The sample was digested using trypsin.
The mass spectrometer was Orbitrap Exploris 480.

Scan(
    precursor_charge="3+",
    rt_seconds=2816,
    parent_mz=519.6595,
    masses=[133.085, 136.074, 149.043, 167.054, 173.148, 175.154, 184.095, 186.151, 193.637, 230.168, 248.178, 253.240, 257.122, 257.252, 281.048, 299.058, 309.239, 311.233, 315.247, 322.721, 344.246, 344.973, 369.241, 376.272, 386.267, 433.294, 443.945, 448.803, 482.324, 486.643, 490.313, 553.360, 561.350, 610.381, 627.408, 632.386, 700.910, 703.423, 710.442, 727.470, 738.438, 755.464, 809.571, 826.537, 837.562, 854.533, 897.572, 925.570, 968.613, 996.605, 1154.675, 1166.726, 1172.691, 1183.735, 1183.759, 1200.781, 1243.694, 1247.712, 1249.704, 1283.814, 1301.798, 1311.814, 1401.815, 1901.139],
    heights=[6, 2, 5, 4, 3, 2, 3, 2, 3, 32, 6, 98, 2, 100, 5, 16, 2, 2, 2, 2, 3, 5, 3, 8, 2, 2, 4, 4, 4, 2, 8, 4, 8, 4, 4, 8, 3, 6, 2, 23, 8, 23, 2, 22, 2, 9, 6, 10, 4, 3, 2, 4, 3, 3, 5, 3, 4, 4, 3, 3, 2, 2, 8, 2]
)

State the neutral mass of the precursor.
First m/z − 1.00728, then × 3: 1555.957 Da.

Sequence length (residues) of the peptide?
11 residues long.

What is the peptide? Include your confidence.
[TMT6plex]-RIAGQVAAANK[TMT6plex] 0.99

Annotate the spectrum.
{"230.168": "whole tag", "755.464": "b5", "727.470": "a5", "826.537": "a6", "925.570": "b7", "854.533": "b6", "738.438": "b5-NH3", "490.313": "y2", "632.386": "y4", "561.350": "y3", "376.272": "y1", "897.572": "a7", "703.423": "y5", "553.360": "b3-NH3", "610.381": "b4-NH3", "968.613": "a8", "482.324": "b2-NH3", "627.408": "b4", "996.605": "b8", "193.637": "b1++", "386.267": "b1", "257.122": "internal AGQ"}